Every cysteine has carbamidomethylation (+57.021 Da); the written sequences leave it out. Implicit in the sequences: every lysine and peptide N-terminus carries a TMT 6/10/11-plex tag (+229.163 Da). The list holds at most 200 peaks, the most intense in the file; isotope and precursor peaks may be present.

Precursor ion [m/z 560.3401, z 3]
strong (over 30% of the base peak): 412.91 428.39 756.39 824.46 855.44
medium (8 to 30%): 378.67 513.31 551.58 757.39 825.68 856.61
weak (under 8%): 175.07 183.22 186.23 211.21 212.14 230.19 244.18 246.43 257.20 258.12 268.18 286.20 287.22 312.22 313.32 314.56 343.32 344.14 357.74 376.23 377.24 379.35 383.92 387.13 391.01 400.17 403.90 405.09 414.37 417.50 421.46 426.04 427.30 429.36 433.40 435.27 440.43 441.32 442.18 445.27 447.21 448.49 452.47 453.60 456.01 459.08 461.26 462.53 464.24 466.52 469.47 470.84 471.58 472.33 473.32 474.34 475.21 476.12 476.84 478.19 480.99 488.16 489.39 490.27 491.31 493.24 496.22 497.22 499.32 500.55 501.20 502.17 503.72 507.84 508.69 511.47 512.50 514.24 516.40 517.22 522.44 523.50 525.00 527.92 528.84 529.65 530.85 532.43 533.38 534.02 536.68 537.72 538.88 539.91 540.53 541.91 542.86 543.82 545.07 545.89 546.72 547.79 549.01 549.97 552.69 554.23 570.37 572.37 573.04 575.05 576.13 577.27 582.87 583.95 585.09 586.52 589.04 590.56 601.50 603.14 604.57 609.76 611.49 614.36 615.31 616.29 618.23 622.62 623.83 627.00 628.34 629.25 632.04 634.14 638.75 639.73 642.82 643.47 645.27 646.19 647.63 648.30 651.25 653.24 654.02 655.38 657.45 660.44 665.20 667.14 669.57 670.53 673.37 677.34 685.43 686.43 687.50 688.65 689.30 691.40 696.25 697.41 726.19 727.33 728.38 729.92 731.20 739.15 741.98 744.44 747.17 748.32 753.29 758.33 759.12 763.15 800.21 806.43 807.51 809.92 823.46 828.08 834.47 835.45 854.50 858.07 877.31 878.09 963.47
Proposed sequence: AVVEGAVPLTPIQR [very high, 99%]
PTMs: only the fixed ones
Theoretical neutral mass: 1677.9980 Da
Precursor error: +0.3 ppm
Matched intensity: 59%
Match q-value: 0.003
From protein: Linear gramicidin synthase subunit C (PAPYR_2616, A0ABQ8UQN4)
Protein's organism: Paratrimastix pyriformis
Observed mass: 1677.998 Da
Peaks accounted for: b6++ (378.67); y7++ (412.91); b7++ (428.39); b8++ (476.84); y4 (513.31); y4 isotope (514.24); b10++ (583.95); y5 (614.36); y5 isotope (615.31); b5 (685.43); b5 isotope (686.43); y6 (727.33); b6 (756.39); b6 isotope (757.39); y7 (824.46); b7 (855.44); b7 isotope (856.61)

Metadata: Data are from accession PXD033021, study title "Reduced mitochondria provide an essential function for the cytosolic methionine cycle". Source species: Paratrimastix pyriformis. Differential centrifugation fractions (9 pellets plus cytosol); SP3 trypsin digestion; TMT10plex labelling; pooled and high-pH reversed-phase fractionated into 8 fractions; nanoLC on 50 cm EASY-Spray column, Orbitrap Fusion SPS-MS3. Sample conditions: material: cells; tmt channels: differential centrifugation subcellular fractions (LOPIT). The enzyme used for digestion was trypsin. These are CID spectra acquired on Orbitrap Fusion. Fragment tolerance: 0.5 m/z.